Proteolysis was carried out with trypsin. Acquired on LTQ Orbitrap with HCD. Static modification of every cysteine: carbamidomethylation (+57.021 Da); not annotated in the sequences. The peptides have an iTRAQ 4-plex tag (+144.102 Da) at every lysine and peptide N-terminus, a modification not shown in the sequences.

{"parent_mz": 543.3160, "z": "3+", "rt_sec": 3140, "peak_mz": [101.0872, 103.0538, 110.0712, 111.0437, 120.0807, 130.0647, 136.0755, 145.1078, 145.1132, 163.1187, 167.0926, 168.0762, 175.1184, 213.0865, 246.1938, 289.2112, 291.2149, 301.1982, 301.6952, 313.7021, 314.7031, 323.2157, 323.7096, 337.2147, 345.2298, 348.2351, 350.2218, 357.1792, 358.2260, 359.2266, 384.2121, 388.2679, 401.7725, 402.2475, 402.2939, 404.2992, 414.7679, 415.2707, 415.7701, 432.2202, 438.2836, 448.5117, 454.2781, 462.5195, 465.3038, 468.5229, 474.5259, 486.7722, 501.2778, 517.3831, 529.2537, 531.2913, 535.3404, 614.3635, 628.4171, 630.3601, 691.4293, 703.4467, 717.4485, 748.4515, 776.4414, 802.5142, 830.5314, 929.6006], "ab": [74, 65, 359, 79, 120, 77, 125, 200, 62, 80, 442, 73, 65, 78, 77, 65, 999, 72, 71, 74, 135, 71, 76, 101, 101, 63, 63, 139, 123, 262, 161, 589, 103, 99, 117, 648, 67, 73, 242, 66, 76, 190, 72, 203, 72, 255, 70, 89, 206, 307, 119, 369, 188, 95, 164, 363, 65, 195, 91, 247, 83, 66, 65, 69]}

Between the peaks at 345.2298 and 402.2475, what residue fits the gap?
gap=57.0177; residue=glycine (G); residue mass=57.0215

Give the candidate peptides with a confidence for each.
1. VTGEVHIGGVMLK (0.99)

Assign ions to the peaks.
y1 at 291.2149, y2 at 404.2992, y3 at 535.3404, y5 at 691.4293, y6 at 748.4515, b2 at 345.2298, b3 at 402.2475, b4 at 531.2913, b5 at 630.3601, b6(2+) at 384.2121, int(VHI) at 350.2218, immonium H at 110.0712, cleaved tag at 145.1078